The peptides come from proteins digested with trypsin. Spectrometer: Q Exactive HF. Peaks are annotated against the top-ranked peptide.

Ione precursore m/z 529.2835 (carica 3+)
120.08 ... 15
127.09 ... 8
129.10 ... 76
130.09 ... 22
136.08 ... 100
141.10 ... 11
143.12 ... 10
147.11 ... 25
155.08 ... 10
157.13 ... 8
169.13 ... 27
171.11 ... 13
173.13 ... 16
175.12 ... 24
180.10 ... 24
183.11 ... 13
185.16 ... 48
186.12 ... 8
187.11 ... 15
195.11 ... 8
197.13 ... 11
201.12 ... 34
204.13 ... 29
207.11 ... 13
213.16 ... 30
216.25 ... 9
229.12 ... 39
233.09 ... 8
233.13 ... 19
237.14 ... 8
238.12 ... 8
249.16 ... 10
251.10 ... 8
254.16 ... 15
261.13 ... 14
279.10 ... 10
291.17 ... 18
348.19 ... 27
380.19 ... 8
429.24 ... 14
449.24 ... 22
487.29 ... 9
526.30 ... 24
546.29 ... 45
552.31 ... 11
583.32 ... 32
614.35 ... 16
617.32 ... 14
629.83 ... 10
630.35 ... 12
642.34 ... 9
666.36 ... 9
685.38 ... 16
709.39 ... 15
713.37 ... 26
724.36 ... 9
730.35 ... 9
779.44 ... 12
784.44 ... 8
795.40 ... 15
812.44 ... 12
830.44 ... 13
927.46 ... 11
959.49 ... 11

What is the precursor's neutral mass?
Evaluating 3 × (m/z − 1.00728) gives 1584.829 Da.

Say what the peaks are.
147.11 y1 +K, 204.13 y2 +G, 291.17 y3 +S, 348.19 y4 +G, 449.24 y5 +T, 546.29 y6 +P, 617.32 y7 +A, 629.83 y12^2+, 229.12 b2 +ID, 709.39 b6, 129.10 y1-H2O, 130.09 y1-NH3, 186.12 y2-H2O, 187.11 y2-NH3, 201.12 a2, 642.34 internal PRQPY, 713.37 internal PRQPYA, 136.08 immonium Y

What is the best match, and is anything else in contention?
IDVPRQPYAPTGSGK
Certainty: firm

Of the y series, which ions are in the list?
y1, y2, y3, y4, y5, y6, y7 and y12.

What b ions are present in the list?
b2 and b6.